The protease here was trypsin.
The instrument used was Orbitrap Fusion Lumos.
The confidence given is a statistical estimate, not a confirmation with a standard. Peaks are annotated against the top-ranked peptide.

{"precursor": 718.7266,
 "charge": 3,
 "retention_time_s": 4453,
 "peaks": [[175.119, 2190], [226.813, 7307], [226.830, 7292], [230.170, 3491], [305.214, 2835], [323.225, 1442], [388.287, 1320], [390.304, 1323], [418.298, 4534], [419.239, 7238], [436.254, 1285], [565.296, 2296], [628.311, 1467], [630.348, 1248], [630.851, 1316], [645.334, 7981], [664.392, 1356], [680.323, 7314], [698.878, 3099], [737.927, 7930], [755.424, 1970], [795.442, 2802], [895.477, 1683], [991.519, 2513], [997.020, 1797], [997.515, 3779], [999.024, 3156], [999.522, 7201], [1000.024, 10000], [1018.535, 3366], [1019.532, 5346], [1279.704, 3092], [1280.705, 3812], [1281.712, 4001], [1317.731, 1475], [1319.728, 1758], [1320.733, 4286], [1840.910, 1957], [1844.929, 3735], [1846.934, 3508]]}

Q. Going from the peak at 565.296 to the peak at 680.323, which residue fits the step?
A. Taking the difference yields 115.027, in agreement with asparagine (N) with deamidation, residue mass 115.027.

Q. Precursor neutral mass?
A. Computed: 2153.158 Da. Method: (m/z − 1.00728) × 3.

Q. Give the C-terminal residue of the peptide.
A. Arginine, symbol R.

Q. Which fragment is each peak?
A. 645.334 -> y5, 737.927 -> y9^2+, 680.323 -> b3, 419.239 -> y3, 698.878 -> b6^2+, 305.214 -> whole tag, 795.442 -> y10^2+, 565.296 -> b2, 175.119 -> y1, 755.424 -> b7^2+, 895.477 -> y7, 628.311 -> y5-17, 664.392 -> y8^2+, 630.851 -> b5^2+ isotope, 436.254 -> b1, 630.348 -> b5^2+

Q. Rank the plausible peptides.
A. [TMTpro]-MEN[Deamidated]FK[TMTpro]HLPEPFR
Estimated confidence: 0.99

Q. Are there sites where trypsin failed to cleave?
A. 1: after K5.

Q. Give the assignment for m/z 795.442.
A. Assignment for m/z 795.442: y10^2+, i.e. the last 10 residues (NFKHLPEPFR), charge 2+.